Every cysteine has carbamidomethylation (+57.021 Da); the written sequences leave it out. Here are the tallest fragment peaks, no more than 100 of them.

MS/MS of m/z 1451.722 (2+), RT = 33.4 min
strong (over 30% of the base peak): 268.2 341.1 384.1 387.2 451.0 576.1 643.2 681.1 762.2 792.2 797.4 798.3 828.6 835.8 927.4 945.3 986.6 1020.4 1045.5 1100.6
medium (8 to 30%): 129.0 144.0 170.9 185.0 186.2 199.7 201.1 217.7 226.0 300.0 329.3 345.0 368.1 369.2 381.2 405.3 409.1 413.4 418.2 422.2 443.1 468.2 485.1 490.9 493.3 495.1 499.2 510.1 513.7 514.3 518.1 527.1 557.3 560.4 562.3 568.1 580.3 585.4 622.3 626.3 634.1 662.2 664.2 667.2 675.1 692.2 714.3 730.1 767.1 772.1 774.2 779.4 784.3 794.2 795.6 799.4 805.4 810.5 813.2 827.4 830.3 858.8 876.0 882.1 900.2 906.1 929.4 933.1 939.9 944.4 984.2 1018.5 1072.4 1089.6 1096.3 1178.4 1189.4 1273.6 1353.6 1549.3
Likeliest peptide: ATLQIGNVM[+15.9949]PLSQMPEGTIICNLEEK
Conf.: 55%
Also possible: ATLQIGNVMPLSQM[+15.9949]PEGTIICNLEEK (30%)
These differ only in where the modification sits.
Neutral mass: 2901.429 Da
Ions assigned (best match):
mz,ion
405.3,y3
792.2,y6
1018.5,y8
527.1,b5
797.4,b8
944.4,b9
129.0,y1-H2O
268.2,b3-H2O
779.4,b8-H2O
927.4,b9-NH3
798.3,b8 isotope

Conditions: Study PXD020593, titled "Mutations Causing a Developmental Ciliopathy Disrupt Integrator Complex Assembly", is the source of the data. The study covers Drosophila melanogaster and Homo sapiens. Sample details: strain: S2. The digest was prepared with trypsin. Source instrument: Orbitrap Fusion. MS2 resolution: low (0.5 m/z tolerance).